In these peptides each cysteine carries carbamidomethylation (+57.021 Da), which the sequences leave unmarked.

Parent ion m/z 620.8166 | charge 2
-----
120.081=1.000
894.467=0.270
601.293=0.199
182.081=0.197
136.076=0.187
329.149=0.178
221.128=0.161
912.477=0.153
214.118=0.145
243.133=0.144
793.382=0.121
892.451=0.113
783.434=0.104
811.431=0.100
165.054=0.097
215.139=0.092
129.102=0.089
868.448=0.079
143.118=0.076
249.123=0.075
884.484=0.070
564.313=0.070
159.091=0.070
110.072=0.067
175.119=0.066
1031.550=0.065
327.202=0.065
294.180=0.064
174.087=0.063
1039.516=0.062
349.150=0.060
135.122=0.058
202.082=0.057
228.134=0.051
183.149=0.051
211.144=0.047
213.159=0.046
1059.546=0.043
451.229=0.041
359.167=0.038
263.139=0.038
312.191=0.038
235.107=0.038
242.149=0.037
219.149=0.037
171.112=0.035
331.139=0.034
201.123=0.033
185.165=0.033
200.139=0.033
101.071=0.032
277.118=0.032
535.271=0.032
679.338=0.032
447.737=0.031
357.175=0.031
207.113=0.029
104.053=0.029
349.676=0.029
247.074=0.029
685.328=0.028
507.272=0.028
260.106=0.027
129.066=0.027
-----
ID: SDRIEPLTFY, probability 99%
PTMs: none
Formula: C57H85N13O18
Precursor error: +4.1 ppm
Matched intensity: 61%
Protein match: Ectonucleotide pyrophosphatase/phosphodiesterase family member 1 (Enpp1, P06802)
Protein positions: 486-495
Observed mass: 1239.619 Da
Stretches of unproven order: S1-R3, I4-E5
Explained peaks:
imm. F: 120.081
b8-H2O: 894.467
b5: 601.293
y1: 182.081
imm. Y: 136.076
y2: 329.149
internal TF-CO: 221.128
b8: 912.477
internal IE: 243.133
a7: 783.434
b7: 811.431
internal LT: 215.139
internal TF: 249.123
a8: 884.484
a9: 1031.550
internal PLT-H2O: 294.180
internal PL-CO: 183.149
internal PL: 211.144
b9: 1059.546
b3: 359.167
internal PLT: 312.191
b8-H2O^2: 447.737
b6^2: 349.676

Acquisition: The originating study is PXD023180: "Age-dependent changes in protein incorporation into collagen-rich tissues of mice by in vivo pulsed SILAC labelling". Species sampled: Mus musculus. Enzyme used for proteolysis: trypsin. The fragments were produced by HCD.